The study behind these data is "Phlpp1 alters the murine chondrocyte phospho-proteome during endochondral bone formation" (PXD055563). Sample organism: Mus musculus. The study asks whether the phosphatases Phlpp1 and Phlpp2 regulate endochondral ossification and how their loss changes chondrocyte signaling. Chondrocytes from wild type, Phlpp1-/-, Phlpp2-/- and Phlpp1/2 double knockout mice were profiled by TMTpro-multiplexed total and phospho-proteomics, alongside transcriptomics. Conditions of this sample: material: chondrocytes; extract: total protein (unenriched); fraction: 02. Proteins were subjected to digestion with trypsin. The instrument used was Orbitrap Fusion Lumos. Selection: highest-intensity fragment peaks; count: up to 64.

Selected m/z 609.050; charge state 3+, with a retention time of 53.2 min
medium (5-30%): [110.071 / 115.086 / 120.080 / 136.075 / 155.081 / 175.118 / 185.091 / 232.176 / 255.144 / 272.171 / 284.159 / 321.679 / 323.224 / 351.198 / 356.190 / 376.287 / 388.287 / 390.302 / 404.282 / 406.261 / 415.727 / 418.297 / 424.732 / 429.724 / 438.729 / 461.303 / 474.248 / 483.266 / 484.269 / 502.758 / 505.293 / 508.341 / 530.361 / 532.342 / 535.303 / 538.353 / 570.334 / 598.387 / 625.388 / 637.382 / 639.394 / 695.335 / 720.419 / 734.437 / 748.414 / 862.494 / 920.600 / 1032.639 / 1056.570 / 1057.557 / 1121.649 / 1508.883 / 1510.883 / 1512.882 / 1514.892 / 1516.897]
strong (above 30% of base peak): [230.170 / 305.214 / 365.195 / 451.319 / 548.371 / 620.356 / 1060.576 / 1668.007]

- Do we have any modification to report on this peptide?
  Yes, namely a TMTpro tag on the N-terminus, a TMTpro tag on K6 and a TMTpro tag on K8.

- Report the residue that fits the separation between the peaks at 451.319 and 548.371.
  For a gap of 97.052, the match is proline (P), with residue mass 97.053.

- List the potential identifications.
  1. (+304.21)-LSDQPK(+304.21)PK(+304.21) (0.98)

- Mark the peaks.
  m/z 451.319: y1
m/z 548.371: y2
m/z 418.297: b1
m/z 620.356: b3
m/z 748.414: b4
m/z 530.361: y2-H2O
m/z 390.302: a1
m/z 720.419: a4
m/z 305.214: cleaved tag